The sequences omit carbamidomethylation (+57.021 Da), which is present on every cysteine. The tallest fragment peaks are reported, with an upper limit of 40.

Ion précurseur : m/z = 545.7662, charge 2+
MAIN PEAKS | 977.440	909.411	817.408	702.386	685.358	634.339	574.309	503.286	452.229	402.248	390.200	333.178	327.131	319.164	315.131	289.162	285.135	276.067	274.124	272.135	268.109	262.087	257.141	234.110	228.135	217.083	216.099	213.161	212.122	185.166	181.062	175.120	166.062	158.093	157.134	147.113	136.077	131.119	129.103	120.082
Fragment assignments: 129.103 y1-H2O | 147.113 y1 | 274.124 b2 | 315.131 int DQA | 319.164 y3 | 390.200 y4 | 503.286 y5 | 685.358 y7-NH3 | 702.386 y7 | 817.408 y8 | 977.440 y9
Top hit: LCDQALAS[+27.9949]GK
Reliability: 90%
Other candidates: n/a
Calculated monoisotopic mass: 1089.5125 Da | Matched intensity: 27% | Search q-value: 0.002 | Measured neutral mass: 1089.518 Da

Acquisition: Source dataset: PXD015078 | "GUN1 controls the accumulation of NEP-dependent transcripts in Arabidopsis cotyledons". Organism(s): Arabidopsis thaliana. Recorded for this sample: strain: Col-0; genotype: wild type; material: seedlings (cotyledons); treatment: lincomycin; time: 6 days after sowing; extract: soluble protein fraction. The proteins were cleaved with trypsin. Tandem mass spectra were obtained on Q Exactive.